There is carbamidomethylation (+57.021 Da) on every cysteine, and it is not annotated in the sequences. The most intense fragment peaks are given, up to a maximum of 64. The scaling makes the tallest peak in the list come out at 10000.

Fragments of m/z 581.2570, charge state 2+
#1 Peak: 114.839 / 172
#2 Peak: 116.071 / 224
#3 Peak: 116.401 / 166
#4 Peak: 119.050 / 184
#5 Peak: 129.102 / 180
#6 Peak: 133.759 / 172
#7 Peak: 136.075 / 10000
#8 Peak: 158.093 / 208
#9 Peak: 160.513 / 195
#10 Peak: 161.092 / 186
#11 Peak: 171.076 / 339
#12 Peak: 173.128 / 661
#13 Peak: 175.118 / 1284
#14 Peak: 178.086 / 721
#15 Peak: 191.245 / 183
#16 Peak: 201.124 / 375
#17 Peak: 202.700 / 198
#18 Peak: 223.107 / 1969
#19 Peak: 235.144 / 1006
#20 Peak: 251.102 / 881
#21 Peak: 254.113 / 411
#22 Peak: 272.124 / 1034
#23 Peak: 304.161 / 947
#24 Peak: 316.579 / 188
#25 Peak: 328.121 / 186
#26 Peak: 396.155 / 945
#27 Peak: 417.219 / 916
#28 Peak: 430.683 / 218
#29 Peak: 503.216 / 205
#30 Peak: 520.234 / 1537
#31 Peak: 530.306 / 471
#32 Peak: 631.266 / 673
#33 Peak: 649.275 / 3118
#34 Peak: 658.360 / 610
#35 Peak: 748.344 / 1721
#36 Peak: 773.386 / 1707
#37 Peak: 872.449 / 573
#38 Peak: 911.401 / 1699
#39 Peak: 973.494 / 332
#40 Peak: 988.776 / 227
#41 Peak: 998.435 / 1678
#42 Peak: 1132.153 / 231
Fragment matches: 136.075 is Imm-Y | 158.093 is y1-NH3 | 175.118 is y1 | 223.107 is a2 | 251.102 is b2 | 304.161 is y2 | 396.155 is b3-H2O | 520.234 is y4 | 631.266 is y5-H2O | 649.275 is y5 | 748.344 is y6 | 911.401 is y7 | 998.435 is y8
Call: YSYVESEER
Certainty: almost certain, 99%
Close rivals: none
Mods: none
Calculated monoisotopic mass: 1160.4986 Da
Error: +0.7 ppm
Matched intensity: 68%
Precursor neutral mass: 1160.499 Da

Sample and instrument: Proteins were cut into peptides with trypsin. The peptides were measured on Q Exactive. Peaks come from MaxQuant's processed lists, in which most multiply charged fragments are given as 1+.